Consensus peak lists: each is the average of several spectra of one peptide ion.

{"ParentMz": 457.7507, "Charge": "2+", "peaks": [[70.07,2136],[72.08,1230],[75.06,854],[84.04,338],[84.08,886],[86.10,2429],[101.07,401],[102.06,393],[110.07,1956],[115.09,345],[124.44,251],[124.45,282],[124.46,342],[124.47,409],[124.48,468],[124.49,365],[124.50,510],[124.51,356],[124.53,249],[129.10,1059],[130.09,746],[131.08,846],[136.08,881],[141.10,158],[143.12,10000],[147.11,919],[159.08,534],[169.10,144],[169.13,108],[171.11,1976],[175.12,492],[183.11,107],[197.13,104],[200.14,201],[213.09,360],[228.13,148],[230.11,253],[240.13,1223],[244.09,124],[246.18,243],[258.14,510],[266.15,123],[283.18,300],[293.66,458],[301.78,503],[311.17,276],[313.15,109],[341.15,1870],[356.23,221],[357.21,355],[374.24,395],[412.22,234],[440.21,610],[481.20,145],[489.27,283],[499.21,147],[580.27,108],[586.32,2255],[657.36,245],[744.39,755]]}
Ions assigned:
- 147.11: y1 +K
- 246.18: y2 +V
- 374.24: y3 +Q
- 489.27: y4 +D
- 586.32: y5 +P
- 293.66: y5^2
- 657.36: y6 +A
- 744.39: y7 +S
- 171.11: b2 +GI
- 258.14: b3 +S
- 129.10: y1-18
- 130.09: y1-17
- 356.23: y3-18
- 357.21: y3-17
- 240.13: b3-18
- 311.17: b4-18
- 143.12: a2
- 131.08: SA-28 internal
- 141.10: AP-28 internal
- 159.08: SA internal
- 169.10: AP internal
- 200.14: QV-28 internal
- 213.09: PD internal
- 228.13: QV internal
- 244.09: DQ internal
- 341.15: PDQ internal
- 440.21: PDQV internal
- 70.07: imm. P
- 72.08: imm. V
- 84.04: imm. Q-17
- 84.08: imm. K-17
- 86.10: imm. L/I
- 101.07: imm. Q
Proposed peptides:
#1 GISAPDQVK (very high)
Formula: C39H67N11O14
Calculated mass: 913.4869 Da
Bonds covered: 7 of 8
Source protein: Tryptophan synthase alpha chain (trpA, P0A877)
Residues: 213-221
Taxon: Escherichia coli

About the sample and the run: Origin (species): Escherichia coli. Fragmented by HCD.